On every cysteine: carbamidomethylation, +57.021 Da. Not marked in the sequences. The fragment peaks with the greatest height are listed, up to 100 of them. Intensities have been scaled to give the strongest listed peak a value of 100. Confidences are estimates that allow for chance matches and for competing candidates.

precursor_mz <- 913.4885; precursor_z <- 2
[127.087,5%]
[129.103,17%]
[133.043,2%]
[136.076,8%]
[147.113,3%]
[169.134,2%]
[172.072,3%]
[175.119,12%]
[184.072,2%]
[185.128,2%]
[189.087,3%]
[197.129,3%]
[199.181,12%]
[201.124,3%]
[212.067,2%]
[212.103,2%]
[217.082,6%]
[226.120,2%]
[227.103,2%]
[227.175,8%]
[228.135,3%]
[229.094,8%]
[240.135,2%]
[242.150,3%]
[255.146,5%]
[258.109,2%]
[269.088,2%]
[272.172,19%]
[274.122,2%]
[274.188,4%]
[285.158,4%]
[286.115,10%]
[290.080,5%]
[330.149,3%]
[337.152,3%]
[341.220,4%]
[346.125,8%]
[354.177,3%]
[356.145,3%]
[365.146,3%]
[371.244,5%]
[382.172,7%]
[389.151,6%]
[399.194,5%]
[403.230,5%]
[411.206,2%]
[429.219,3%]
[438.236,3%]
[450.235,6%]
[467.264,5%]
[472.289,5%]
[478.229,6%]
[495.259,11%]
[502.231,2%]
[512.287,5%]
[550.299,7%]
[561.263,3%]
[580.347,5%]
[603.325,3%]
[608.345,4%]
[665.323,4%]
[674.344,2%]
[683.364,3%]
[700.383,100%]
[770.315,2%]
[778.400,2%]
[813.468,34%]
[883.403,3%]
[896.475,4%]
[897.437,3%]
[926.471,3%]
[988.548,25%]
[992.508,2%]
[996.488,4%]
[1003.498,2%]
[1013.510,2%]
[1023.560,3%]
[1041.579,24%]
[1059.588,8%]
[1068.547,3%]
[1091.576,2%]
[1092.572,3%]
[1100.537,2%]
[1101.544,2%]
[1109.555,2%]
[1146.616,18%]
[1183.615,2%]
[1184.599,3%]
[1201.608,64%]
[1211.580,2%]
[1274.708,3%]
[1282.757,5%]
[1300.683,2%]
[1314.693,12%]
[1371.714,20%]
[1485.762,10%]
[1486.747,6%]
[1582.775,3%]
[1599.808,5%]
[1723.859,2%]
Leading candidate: LLNNGLCEVIPMTVPR
P(correct): 0.99
Not ruled out: none
Calculated monoisotopic mass: 1824.9590 Da; Mass error: +1.9 ppm; Matched intensity: 63%; Backbone bonds with an ion: 13 of 15; Species: Dreissena polymorpha; Measured neutral mass: 1824.962 Da; Order taken from the database: E8-V9
Explained peaks: 133.043 [imm. C(cam)]; 169.134 [internal-VP-CO]; 172.072 [internal-NG]; 175.119 [y1]; 197.129 [internal-VP]; 199.181 [a2]; 201.124 [internal-TV]; 227.175 [b2]; 228.135 [internal-LN]; 229.094 [internal-NN]; 255.146 [y2-NH3]; 272.172 [y2]; 274.122 [internal-LC]; 285.158 [internal-NGL]; 286.115 [internal-NNG]; 290.080 [internal-CE]; 330.149 [internal-PMT]; 341.220 [b3]; 371.244 [y3]; 389.151 [internal-CEV]; 429.219 [internal-PMTV]; 438.236 [b4-NH3]; 472.289 [y4]; 495.259 [b5-NH3]; 502.231 [internal-LCEV]; 512.287 [b5]; 603.325 [y5]; 608.345 [b6-NH3]; 700.383 [y6]; 813.468 [y7]; 996.488 [b9-NH3]; 1013.510 [b9]; 1023.560 [y9-H2O]; 1041.579 [y9]; 1201.608 [y10]; 1314.693 [y11]; 1371.714 [y12]; 1485.762 [y13]; 1582.775 [y14-NH3]; 1599.808 [y14]

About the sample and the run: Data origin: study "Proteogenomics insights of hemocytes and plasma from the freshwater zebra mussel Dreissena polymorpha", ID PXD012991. Origin (species): Dreissena polymorpha. Peptides were produced with trypsin as the protease. Acquisition instrument: Q Exactive.